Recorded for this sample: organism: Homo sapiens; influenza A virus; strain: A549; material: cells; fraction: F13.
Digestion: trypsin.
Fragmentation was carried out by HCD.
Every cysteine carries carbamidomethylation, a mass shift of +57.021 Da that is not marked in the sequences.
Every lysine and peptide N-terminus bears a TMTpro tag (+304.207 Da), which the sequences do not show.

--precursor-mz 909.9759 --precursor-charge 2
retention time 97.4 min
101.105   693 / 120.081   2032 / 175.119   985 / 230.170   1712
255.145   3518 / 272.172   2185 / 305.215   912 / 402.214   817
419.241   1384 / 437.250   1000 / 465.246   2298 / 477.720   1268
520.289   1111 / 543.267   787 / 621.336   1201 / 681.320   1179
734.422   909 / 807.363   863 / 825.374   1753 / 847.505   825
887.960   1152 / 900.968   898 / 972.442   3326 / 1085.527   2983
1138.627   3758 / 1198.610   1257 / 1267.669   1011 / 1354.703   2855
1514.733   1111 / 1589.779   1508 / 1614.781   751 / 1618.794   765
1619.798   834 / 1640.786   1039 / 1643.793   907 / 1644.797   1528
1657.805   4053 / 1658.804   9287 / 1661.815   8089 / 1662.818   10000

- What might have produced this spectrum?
  CSEGSFLLTTFPR
Match probability: 0.99

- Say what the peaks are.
  120.081 -> immonium F, 175.119 -> y1, 255.145 -> y2-NH3, 272.172 -> y2, 305.215 -> tag ion, 402.214 -> y3-NH3, 419.241 -> y3, 437.250 -> a1, 465.246 -> b1, 520.289 -> y4, 621.336 -> y5, 681.320 -> b3, 734.422 -> y6, 807.363 -> b5-H2O, 825.374 -> b5, 847.505 -> y7, 900.968 -> prec-H2O^2, 972.442 -> b6, 1085.527 -> b7, 1138.627 -> y10, 1198.610 -> b8, 1267.669 -> y11, 1354.703 -> y12